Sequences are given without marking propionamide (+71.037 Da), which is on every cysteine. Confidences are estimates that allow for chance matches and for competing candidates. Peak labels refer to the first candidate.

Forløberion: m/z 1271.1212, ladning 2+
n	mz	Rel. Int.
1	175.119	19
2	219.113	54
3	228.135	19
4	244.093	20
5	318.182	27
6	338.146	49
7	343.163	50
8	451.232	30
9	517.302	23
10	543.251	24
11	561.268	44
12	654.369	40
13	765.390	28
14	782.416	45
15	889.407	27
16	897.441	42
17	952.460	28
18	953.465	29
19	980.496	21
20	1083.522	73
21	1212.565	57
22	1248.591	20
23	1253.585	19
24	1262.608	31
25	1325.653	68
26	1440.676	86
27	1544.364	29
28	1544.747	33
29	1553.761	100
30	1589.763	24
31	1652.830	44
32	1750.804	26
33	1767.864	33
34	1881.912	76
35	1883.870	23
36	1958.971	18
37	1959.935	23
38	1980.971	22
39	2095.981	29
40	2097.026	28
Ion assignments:
  517.302 y4+
  782.416 y6+ +QH
  897.441 y7+ +D
  1083.522 y8+ +W
  1212.565 y9+ +E
  1325.653 y10+ +L
  1440.676 y11+ +D
  1553.761 y12+ +L
  1652.830 y13+ +V
  1767.864 y14+ +D
  1881.912 y15+ +N
  1980.971 y16+ +V
  2095.981 y17+ +D
  219.113 b2+ +FA
  318.182 b3+ +V
  561.268 b5+ +QD
  889.407 b8+ +VND
  765.390 y6-NH3+
  1262.608 precursor-NH3++
  228.135 int. VQ
  244.093 int. QD
  343.163 int. VQD
Match: FAVQDVNDVLDLEWDQHLEQK (confidence 99%)
Elemental formula: C113H169N29O38; Theoretical neutral mass: 2540.2183 Da; Bonds covered: 15 of 20; From protein: Nuclear pore complex protein Nup214 (NUP214, P35658); Position in protein: 823-843; Protein's organism: Homo sapiens; Precursor neutral mass: 2540.228 Da

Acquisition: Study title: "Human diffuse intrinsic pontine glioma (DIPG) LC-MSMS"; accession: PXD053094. Sample from Homo sapiens. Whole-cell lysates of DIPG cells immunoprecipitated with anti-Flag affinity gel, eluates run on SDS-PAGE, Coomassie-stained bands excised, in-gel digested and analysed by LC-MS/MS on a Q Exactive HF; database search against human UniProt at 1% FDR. The sample: material: anti-Flag immunoprecipitate from whole-cell lysate; extract: Flag affinity pull-down, SDS-PAGE gel bands. The peptides come from proteins digested with trypsin. Peptides were fragmented with HCD and the spectra were recorded on Q Exactive HF.